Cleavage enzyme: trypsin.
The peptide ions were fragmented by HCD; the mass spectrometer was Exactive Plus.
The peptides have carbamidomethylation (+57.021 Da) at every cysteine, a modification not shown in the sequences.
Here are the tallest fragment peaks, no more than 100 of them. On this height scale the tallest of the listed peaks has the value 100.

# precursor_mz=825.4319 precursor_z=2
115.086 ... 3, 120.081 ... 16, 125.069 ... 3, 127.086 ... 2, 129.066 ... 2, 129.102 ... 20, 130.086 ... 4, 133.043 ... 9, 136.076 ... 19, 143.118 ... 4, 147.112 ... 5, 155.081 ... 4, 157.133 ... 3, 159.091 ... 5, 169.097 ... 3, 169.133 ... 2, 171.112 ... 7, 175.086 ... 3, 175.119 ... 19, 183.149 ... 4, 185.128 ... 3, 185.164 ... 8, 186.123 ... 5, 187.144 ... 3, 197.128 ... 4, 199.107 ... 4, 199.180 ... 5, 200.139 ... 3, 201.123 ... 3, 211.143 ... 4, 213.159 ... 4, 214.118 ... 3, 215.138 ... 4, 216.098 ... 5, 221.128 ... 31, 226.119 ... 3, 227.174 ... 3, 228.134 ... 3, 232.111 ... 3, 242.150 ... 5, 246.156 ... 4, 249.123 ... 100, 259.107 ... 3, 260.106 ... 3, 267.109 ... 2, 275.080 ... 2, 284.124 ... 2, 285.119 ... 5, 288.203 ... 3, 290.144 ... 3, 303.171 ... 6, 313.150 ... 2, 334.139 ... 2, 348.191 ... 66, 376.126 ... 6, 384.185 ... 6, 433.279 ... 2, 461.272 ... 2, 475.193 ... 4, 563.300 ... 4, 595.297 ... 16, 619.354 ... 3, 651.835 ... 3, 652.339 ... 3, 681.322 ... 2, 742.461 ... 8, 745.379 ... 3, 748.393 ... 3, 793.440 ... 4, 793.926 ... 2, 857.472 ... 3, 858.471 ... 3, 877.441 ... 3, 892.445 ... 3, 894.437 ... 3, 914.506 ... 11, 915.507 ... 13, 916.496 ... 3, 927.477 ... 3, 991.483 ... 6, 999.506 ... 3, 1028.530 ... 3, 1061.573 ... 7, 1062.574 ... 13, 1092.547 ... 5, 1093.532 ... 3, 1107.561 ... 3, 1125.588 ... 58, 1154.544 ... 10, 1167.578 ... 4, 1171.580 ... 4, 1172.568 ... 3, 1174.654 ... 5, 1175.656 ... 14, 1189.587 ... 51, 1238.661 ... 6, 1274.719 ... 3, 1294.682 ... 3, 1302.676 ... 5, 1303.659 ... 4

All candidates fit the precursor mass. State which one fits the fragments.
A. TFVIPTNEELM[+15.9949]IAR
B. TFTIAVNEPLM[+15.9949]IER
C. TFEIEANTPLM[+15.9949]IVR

Choose A, TFVIPTNEELM[+15.9949]IAR. Per candidate, the matched b and y ions number 13 for A, 2 for B and 2 for C.

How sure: 0.99
Peak assignments:
b2 249.12
b3 348.19
y10-CH4SO 1125.59
y10 1189.59
a2 221.13
y1 175.12
imm. F 120.08
y10(2+) 595.30
VI-CO internal 185.16
PT-CO internal 171.11
y8 991.48
y11 1302.68
TN internal 216.10
IP-CO internal 183.15
y10-H2O 1171.58
y10-CH4SO(2+) 563.30
PT internal 199.11
y2 246.16
VI internal 213.16
IP internal 211.14
y11(2+)+i 652.34
y7 877.44
y9-CH4SO 1028.53
y11(2+) 651.84
IA internal 185.13
y10-NH3 1172.57
y5 619.35
y6 748.39
IA-CO internal 157.13
a4 433.28
b4 461.27
PTN internal 313.15